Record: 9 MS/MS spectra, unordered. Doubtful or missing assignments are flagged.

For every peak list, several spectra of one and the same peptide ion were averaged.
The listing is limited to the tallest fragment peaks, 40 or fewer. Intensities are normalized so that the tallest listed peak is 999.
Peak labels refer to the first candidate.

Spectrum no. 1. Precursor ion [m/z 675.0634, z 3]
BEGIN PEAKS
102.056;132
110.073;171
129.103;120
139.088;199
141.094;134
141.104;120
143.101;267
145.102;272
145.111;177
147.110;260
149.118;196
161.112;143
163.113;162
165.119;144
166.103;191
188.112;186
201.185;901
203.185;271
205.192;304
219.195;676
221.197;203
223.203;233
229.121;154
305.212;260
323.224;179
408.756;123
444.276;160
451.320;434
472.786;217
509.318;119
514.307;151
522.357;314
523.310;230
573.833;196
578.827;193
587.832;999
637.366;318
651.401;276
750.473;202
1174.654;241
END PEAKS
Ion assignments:
451.32,y1 +K(+304.21)
522.36,y2 +A
651.40,y3 +E
750.47,y4 +V
408.76,b4^2+
444.28,b5^2+ +A
472.79,b6^2+ +G
523.31,b7^2+ +T
1174.65,b8 +E
587.83,b8^2+
637.37,b9^2+ +V
514.31,b7-H2O^2+
578.83,b8-H2O^2+
102.06,immonium E
305.21,intact tag
Proposed sequence: (+304.21)-RIQNAGTEVVEAK(+304.21), probability 99%

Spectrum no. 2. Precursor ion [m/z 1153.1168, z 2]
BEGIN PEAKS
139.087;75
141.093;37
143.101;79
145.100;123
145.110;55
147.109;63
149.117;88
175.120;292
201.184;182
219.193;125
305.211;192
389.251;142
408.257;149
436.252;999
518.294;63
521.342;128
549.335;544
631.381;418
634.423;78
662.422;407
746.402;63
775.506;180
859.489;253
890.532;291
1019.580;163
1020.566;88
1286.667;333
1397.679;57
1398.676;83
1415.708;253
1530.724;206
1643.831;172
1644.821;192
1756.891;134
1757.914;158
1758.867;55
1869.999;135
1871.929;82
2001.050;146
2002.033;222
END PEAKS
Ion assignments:
175.12,y1 +R
389.25,y3 +TL
518.29,y4 +E
631.38,y5 +I
746.40,y6 +D
859.49,y7 +L
1286.67,y11
1415.71,y12 +E
1530.72,y13 +D
1643.83,y14 +L
1756.89,y15 +L
1870.00,y16 +L
436.25,b1 +(+304.21)-M
549.34,b2 +L
662.42,b3 +L
775.51,b4 +L
890.53,b5 +D
1019.58,b6 +E
1397.68,y12-H2O
1398.68,y12-NH3
2001.05,b15-NH3
408.26,a1
521.34,a2
634.42,a3
305.21,intact tag
1020.57,b6 M+1
1644.82,y14 M+1
1757.91,y15 M+1
2002.03,b15-NH3 M+1
Proposed sequence: (+304.21)-MLLLDEPTNDLDIETLR, probability 99%

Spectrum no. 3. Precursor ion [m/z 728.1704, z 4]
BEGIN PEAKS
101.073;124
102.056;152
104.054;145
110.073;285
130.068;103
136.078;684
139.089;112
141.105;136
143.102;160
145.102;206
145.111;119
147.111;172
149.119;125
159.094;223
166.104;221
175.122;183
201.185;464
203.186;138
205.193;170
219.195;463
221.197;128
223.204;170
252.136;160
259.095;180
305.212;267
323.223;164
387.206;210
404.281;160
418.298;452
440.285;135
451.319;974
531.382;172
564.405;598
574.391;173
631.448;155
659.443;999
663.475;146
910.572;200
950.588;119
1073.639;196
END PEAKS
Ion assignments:
451.32,y1 +K(+304.21)
564.41,y2 +I
663.48,y3 +V
950.59,y6 +TDA
418.30,b1 +(+304.21)-L
531.38,b2 +I
659.44,b4 +GA
910.57,b7 +PPG
1073.64,b8 +Y
631.45,a4
252.14,int(PPG)
101.07,immonium Q
136.08,immonium Y
305.21,intact tag
Proposed sequence: (+304.21)-LIGAPPGYVGFDQGGLLTDAVIK(+304.21), probability 90%

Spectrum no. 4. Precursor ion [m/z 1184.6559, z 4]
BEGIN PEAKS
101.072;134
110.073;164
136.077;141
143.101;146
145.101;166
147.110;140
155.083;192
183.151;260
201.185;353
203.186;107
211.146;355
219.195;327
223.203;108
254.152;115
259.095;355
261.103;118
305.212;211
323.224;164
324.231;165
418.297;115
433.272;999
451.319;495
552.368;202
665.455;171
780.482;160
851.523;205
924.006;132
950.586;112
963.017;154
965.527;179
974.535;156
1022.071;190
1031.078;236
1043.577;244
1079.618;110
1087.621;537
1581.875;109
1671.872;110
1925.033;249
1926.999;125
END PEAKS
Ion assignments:
451.32,y1 +K(+304.21)
552.37,y2 +T
665.46,y3 +L
780.48,y4 +D
851.52,y5 +A
950.59,y6 +V
1079.62,y7 +E
1671.87,y12
1925.03,y15 +PGV
963.02,y15^2+
433.27,b1 +(+304.21)-Q
1043.58,b7
924.01,b16^2+
974.54,b17^2+ +T
1031.08,b18^2+ +I
1087.62,b19^2+ +L
324.23,y3-H2O^2+
965.53,b17-H2O^2+
1022.07,b18-H2O^2+
155.08,int(PG)
183.15,int(LP-CO)
211.15,int(LP)
254.15,int(VPG)
101.07,immonium Q
110.07,immonium H
305.21,intact tag
Proposed sequence: (+304.21)-QPGEVEVPVIGGHSGVTILPLLSQVPGVSFTEQEVADLTK(+304.21), probability 90%

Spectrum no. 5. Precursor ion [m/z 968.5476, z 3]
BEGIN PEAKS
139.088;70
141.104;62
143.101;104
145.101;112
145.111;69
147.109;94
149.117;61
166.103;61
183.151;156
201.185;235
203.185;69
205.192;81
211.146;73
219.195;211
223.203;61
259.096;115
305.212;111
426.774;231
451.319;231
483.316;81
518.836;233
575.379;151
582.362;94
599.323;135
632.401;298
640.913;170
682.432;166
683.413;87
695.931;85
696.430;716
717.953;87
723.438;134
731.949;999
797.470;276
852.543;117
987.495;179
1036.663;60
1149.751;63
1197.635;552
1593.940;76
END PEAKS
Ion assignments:
451.32,y1 +K(+304.21)
582.36,y2 +M
683.41,y3 +T
987.50,y6 +GSC(+57.02)
1197.64,y8 +PL
599.32,y8^2+
852.54,b2 +(+304.21)-K(+304.21)D
426.77,b2^2+
483.32,b3^2+ +L
1036.66,b4 +A
518.84,b4^2+
1149.75,b5 +L
575.38,b5^2+
632.40,b6^2+ +N
696.43,b7^2+ +Q
731.95,b8^2+ +A
1593.94,b9 +M
797.47,b9^2+
723.44,b8-NH3^2+
183.15,int(IP-CO)
211.15,int(IP)
305.21,intact tag
Proposed sequence: (+304.21)-K(+304.21)DLALNQAMIPLGSC(+57.02)TMK(+304.21), probability 99%

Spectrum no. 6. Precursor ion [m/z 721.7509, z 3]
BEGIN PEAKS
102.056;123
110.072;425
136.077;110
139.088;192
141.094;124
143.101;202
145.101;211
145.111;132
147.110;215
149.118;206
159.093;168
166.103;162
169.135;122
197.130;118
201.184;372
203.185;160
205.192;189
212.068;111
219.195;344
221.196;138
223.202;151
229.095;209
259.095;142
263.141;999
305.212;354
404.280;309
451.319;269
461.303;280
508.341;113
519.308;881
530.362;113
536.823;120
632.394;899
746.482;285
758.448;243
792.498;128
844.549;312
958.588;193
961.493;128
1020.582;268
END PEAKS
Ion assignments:
263.14,y2 +PF
792.50,y4 +PK(+304.21)
1020.58,y8
404.28,b1 +(+304.21)-V
519.31,b2 +D
632.39,b3 +I
844.55,b5 +LV
958.59,b6 +N
229.10,int(GGGG)
305.21,intact tag
Proposed sequence: (+304.21)-VDILVNNAGGGGPK(+304.21)PF, probability 99%

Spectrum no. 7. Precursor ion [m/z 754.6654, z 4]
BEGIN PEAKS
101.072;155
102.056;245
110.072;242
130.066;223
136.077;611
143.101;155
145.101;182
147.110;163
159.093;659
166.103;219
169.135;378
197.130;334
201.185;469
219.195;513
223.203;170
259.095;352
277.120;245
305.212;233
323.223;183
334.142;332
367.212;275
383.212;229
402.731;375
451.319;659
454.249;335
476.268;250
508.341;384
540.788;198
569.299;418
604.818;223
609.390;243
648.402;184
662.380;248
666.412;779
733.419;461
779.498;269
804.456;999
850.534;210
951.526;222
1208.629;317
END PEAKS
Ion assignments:
451.32,y1 +K(+304.21)
508.34,y2 +G
609.39,y3 +T
666.41,y4 +G
779.50,y5 +I
850.53,y6 +A
662.38,b4
733.42,b5 +A
804.46,b6 +A
951.53,b7 +F
1208.63,b10 +EGA
648.40,y4-H2O
169.14,int(PV-CO)
197.13,int(PV)
277.12,int(FE)
334.14,int(FEG)
383.21,int(PVW)
454.25,int(PVWA)
101.07,immonium Q
102.06,immonium E
136.08,immonium Y
159.09,immonium W
305.21,intact tag
Proposed sequence: (+304.21)-TQGAAAFEGAVIAYEPVWAIGTGK(+304.21), probability 90%

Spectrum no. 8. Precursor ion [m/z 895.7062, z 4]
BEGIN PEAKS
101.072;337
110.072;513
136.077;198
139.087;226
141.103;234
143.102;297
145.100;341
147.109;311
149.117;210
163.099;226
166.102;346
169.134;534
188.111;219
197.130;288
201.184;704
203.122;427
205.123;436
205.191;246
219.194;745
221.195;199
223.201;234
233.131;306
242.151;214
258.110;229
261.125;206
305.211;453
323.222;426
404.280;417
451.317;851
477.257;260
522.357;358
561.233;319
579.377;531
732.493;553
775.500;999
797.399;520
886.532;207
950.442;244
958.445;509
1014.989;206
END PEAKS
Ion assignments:
451.32,y1 +K(+304.21)
522.36,y2 +A
579.38,y3 +G
775.50,y5 +PV
958.45,b15^2+
1014.99,b16^2+ +I
886.53,y6-NH3
101.07,immonium Q
110.07,immonium H
305.21,intact tag
Proposed sequence: (+304.21)-M(+15.99)NIIN(+0.98)GGEHADNNVDIQEFMIQPVGAK(+304.21), probability 40% or (+304.21)-M(+15.99)NIINGGEHADN(+0.98)NVDIQEFMIQPVGAK(+304.21), probability 5% or (+304.21)-M(+15.99)NIINGGEHADNN(+0.98)VDIQEFMIQPVGAK(+304.21), probability 5% or (+304.21)-M(+15.99)N(+0.98)IINGGEHADNNVDIQEFMIQPVGAK(+304.21), probability 5% or something unlisted, probability 45%
Positional isomers that this scan does not fully resolve.

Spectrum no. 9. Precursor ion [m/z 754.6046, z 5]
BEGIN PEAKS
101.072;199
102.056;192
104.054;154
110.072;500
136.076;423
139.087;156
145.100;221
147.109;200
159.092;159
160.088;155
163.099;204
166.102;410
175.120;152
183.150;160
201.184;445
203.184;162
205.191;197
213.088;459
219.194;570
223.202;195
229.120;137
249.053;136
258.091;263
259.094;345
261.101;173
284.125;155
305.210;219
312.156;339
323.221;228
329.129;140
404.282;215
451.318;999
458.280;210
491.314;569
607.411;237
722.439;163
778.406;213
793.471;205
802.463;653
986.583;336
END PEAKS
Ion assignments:
451.32,y1 +K(+304.21)
607.41,y3 +GV
722.44,y4 +N(+0.98)
793.47,y5 +A
491.31,b2 +(+304.21)-SV
802.46,b5 +PVD
986.58,b7 +IA
312.16,int(PVD)
329.13,int(PC(+57.02)A)
101.07,immonium Q
102.06,immonium E
110.07,immonium H
305.21,intact tag
Proposed sequence: (+304.21)-SVPVDIALPC(+57.02)ATQN(+0.98)ELDVDAAHQLIAN(+0.98)GVK(+304.21), probability 60% or something unlisted, probability 40%

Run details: The sample comes from Escherichia coli. Fragmentation | HCD.